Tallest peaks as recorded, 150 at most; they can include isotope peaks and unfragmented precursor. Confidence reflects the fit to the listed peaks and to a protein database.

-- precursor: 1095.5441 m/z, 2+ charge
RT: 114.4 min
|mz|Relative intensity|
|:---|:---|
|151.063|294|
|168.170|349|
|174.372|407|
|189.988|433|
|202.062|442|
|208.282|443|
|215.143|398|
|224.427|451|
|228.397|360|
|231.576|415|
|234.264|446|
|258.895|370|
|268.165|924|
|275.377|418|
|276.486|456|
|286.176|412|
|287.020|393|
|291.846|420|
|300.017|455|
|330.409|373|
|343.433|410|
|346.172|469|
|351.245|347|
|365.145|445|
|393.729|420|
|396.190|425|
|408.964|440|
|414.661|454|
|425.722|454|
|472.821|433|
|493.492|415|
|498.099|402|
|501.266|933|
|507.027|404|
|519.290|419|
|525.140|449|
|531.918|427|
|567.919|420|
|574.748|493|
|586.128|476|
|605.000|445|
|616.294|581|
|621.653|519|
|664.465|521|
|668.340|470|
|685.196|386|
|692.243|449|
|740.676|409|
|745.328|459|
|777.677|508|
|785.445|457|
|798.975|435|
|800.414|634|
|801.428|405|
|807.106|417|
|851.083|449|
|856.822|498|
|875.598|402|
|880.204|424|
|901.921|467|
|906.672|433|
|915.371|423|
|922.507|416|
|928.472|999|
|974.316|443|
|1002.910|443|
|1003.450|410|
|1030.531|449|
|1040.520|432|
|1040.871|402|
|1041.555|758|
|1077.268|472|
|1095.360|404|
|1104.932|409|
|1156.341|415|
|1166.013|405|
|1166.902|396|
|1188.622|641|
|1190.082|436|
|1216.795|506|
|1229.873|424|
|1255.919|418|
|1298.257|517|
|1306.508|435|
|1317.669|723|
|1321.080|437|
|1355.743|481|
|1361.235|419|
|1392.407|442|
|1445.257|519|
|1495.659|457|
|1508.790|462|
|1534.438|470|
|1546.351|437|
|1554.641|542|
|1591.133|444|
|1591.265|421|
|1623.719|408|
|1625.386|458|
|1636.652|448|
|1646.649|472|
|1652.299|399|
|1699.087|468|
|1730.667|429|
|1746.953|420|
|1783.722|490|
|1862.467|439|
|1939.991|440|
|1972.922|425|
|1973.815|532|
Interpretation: VVSIDTEEEFLQALDEAGPK [high, 90%]
Modifications: none | Elemental formula: C96H152N22O36 | Monoisotopic mass: 2189.0740 Da | Mass error: -0.1 ppm | Intensity explained: 13% | Backbone bonds with an ion: 8 of 19 | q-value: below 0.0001 | Residues the ladder does not order: V1-S3, I4-E8, A13-L14, E16-K20
What each peak is: 268.17 -> b3-H2O | 286.18 -> b3 | 501.27 -> y5 | 616.29 -> y6 | 800.41 -> y8 | 928.47 -> y9 | 1041.56 -> y10 | 1188.62 -> y11 | 1317.67 -> y12

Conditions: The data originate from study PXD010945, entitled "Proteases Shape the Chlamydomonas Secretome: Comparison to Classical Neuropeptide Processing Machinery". Derived from Chlamydomonas reinhardtii. Conditions of this sample: material: soluble secretome of mating gametes; extract: SDS-PAGE gel slice, tryptic digest. Digest: trypsin. Instrument: Orbitrap Fusion.